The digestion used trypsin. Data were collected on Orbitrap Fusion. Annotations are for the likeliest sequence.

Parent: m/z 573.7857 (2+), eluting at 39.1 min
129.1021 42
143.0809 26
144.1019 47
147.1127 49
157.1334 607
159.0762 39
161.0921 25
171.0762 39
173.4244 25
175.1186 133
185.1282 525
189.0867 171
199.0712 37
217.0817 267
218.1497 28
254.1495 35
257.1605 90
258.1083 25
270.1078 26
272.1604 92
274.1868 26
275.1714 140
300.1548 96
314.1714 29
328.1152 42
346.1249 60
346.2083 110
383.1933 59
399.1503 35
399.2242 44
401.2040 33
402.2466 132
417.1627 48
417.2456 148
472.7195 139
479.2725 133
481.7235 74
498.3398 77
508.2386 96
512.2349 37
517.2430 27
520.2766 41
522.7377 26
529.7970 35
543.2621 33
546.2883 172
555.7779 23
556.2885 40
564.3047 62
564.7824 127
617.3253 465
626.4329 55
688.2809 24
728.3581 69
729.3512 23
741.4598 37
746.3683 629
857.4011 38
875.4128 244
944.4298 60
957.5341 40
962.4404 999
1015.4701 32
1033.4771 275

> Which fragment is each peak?
y1 +K at 147.1127, y2 +A at 218.1497, y3 +G at 275.1714, y4 +A at 346.2083, y5 +A at 417.2456, y6 +E at 546.2883, y7 +A at 617.3253, y8 +E at 746.3683, y9 +E at 875.4128, y10 +S at 962.4404, y10++ at 481.7235, y11 +A at 1033.4771, y11++ at 517.2430, b2 +LA at 185.1282, b3 +S at 272.1604, b4 +E at 401.2040, y1-H2O at 129.1021, y3-H2O at 257.1605, y8-H2O at 728.3581, y9-H2O at 857.4011, y10-H2O at 944.4298, y10-H2O++ at 472.7195, y11-H2O at 1015.4701, y11-H2O++ at 508.2386, b3-H2O at 254.1495, b4-H2O at 383.1933, b5-H2O at 512.2349, a2 at 157.1334, prec-H2O++ at 564.7824, int AA at 143.0809, int AS at 159.0762, int SE-CO at 189.0867, int SE-H2O at 199.0712, int SE at 217.0817, int SEE-H2O at 328.1152, int SEE at 346.1249, int ASEE at 417.1627

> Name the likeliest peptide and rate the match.
LASEEAEAAGAK 99%

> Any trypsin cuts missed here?
None.

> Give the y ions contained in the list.
y1, y2, y3, y4, y5, y6, y7, y8, y9, y10 and y11.

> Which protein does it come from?
Phosphogluconate dehydrogenase (Decarboxylating), NAD binding domain protein (CLOSTASPAR_06528, C0DB73, [Clostridium] asparagiforme), residues 258 to 269.

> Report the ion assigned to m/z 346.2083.
m/z 346.2083: y4, the last 4 residues (AGAK), charge 1+.